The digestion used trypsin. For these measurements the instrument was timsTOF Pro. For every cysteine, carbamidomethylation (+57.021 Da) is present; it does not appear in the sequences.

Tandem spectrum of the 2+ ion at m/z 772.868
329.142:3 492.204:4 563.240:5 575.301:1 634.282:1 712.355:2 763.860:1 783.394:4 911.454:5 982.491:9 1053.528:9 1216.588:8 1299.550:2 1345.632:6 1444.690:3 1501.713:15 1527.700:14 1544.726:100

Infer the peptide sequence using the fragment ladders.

A neutral mass of 1543.721 Da follows from the precursor at m/z 772.868 with charge 2+.

y series, read from the C-terminus, beginning at water plus a proton (19.018):
y? 575.301: +556.283 = residues left unassigned
y? 712.355: +137.054 = H
y? 783.394: +71.039 = A
y? 911.454: +128.060 = Q
y? 982.491: +71.037 = A
y? 1053.528: +71.037 = A
y? 1216.588: +163.060 = Y
y? 1345.632: +129.044 = E
y? 1444.690: +99.058 = V
What is left from the last y ion to MH+: 100.04 = G with the terminal +43.01

Here is the b series, read from the N-terminus and starting from a proton (1.007):
b? 329.142: +328.135 = residues left unassigned
b? 492.204: +163.062 = Y
b? 563.240: +71.036 = A
b? 634.282: +71.042 = A
b? 1299.550: +665.268 = residues left unassigned
The whole peptide (MH+ - H2O) lies 227.17 above the last b ion, matching a gap that could be K + V

From b 1299.550, y 575.301 and the neutral mass: 329.11 = residues left unassigned

So far the sequence reads [Carbamyl]-GVEYAAQAH(329.11 Da)(227.17 Da), with masses in place of the unread parts.

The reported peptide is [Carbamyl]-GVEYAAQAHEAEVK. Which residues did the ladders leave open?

- EAE: calculated 329.122, observed 329.11
- VK: calculated 227.163, observed 227.17
Its calculated mass is 1543.727 Da, and the precursor gives 1543.721.

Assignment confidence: highly likely
Assignments: p at 1544.726, y10 at 1053.528, y9 at 982.491, y11 at 1216.588, y12 at 1345.632, y8 at 911.454, b5 at 563.240, b4 at 492.204, y7 at 783.394, y13 at 1444.690, b3 at 329.142, y6 at 712.355, b12 at 1299.550, p-H2O++ at 763.860, b6 at 634.282, y5 at 575.301